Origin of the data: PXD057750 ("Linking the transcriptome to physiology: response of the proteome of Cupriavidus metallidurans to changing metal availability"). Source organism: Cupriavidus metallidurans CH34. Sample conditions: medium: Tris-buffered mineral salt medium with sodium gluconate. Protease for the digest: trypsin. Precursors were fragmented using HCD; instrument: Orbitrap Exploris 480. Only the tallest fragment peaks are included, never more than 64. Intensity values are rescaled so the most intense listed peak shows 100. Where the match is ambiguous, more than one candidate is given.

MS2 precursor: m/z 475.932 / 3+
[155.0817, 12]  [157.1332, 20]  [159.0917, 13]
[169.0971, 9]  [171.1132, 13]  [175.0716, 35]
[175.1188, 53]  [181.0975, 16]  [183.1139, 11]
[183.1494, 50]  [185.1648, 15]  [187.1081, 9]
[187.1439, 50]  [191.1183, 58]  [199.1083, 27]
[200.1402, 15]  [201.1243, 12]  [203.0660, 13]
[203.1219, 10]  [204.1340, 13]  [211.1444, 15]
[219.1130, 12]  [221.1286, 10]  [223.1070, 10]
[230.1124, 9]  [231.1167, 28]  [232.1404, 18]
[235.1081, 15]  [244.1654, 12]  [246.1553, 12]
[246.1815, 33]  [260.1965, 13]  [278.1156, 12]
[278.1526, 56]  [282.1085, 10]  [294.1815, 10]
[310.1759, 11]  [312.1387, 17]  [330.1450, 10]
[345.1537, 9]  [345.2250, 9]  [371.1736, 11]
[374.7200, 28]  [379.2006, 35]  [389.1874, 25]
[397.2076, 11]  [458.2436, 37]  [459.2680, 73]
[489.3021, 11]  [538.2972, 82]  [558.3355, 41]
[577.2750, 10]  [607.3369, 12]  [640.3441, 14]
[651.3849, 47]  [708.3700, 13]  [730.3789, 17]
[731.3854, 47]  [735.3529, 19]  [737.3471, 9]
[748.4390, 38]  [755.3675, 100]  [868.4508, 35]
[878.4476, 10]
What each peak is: y(1) = 175.1188; y(2) = 232.1404; y(3) = 345.2250; y(4) = 459.2680; y(5) = 558.3355; b(6) = 640.3441; b(7) = 755.3675; b(8) = 868.4508
Shortlist:
#1 RPLTGDDLVNIGR [almost certain]
Modified residues: none
Calculated mass: 1424.7736 Da
Intensity explained: 23%
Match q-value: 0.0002
Source protein: Peptidase M20 dimerisation domain-containing protein (Rmet_4890, Q1LDM4)
Location: 77-89
Organism: Cupriavidus metallidurans
Residues whose order the peaks leave open: R1-D6